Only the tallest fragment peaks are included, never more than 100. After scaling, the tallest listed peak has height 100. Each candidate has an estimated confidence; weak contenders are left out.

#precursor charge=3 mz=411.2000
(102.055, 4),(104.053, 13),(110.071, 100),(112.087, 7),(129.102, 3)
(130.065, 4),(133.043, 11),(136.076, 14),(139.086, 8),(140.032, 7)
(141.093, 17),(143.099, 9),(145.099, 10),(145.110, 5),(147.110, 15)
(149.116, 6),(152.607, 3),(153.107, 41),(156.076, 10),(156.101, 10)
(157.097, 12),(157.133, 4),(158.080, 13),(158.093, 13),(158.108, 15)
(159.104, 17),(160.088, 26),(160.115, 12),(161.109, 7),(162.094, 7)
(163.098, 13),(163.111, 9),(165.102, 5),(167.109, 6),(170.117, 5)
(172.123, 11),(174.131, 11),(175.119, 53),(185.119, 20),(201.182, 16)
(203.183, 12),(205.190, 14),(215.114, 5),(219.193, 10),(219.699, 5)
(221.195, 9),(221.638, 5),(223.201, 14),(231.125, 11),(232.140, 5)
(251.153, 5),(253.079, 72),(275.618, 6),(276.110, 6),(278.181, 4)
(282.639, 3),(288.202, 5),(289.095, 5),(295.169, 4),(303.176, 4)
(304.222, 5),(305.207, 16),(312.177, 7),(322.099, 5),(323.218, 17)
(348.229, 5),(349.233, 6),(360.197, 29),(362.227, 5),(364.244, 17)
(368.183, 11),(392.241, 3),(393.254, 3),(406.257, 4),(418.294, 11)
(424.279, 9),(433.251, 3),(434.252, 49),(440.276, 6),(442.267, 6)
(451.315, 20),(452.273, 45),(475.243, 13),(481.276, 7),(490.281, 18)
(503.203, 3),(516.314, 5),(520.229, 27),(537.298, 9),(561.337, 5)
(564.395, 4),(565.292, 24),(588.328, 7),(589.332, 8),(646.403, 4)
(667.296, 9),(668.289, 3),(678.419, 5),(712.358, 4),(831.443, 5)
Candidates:
#1 (itraq8)-EMFC(cam)GAGR: very high
Modifications: an iTRAQ 8-plex tag on the N-terminus and carbamidomethylation on C4 | Elemental formula: C44[13C]7H82N15[15N]O15S2 | Bond coverage: 7 of 7 | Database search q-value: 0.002 | Organism: Penaeus vannamei | Measured neutral mass: 1230.578 Da
Peak annotations:
y(1)	175.119
y(2)	232.140
y(3)	303.176
y(4)	360.197
y(5)	520.229
y(6)	667.296
b(1)	434.252
b(2)	565.292
b(3)	712.358
y(1)-NH3	158.093
y(2)-NH3	215.114
y(5)-NH3	503.203
a(1)	406.257
a(2)	537.298
internal C(cam)GA	289.095
imm. E	102.055
imm. M	104.053
imm. R-NH3	112.087
imm. C(cam)	133.043

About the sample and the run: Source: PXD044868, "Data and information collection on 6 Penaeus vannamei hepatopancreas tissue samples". Species sampled: Penaeus vannamei. The sample: material: hepatopancreas; treatment: white spot syndrome virus infection; time: 12 h post infection. The proteins underwent trypsin digestion. The mass spectrometer used for acquisition was Q Exactive HF.